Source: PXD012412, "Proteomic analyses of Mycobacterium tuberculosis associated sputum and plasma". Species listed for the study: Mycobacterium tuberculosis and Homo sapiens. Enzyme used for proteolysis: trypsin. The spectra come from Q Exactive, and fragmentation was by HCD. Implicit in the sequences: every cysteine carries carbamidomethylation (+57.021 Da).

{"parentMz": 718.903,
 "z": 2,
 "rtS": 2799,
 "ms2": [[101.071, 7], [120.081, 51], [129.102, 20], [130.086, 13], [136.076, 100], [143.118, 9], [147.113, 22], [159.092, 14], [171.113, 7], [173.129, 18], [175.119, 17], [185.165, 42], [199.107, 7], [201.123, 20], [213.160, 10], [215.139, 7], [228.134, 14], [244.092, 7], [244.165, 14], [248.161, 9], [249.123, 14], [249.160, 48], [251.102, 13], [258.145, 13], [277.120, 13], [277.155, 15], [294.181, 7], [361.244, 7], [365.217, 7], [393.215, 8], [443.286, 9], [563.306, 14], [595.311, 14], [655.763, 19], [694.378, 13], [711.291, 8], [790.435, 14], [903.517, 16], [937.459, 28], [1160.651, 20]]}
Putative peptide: IYSGILNLSDITK
Posterior probability: 99%
Modifications: none
Calculated monoisotopic mass: 1435.7922 Da
Cleavages seen: 7 of 12
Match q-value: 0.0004
Protein: Plasma kallikrein (KLKB1, P03952)
Location: 447-459
Taxon: Homo sapiens
Precursor neutral mass: 1435.791 Da
Residues the ladder does not order: I1-Y2, S3-I5, N7-L8, S9-D10
Assigned peaks: 136.076 = imm(Y); 249.160 = a2; 147.113 = y1; 129.102 = y1-H2O; 1160.651 = y11; 903.517 = y8; 277.155 = b2; 563.306 = y5; 790.435 = y7; 258.145 = internal SGI; 130.086 = y1-NH3; 248.161 = y2; 361.244 = y3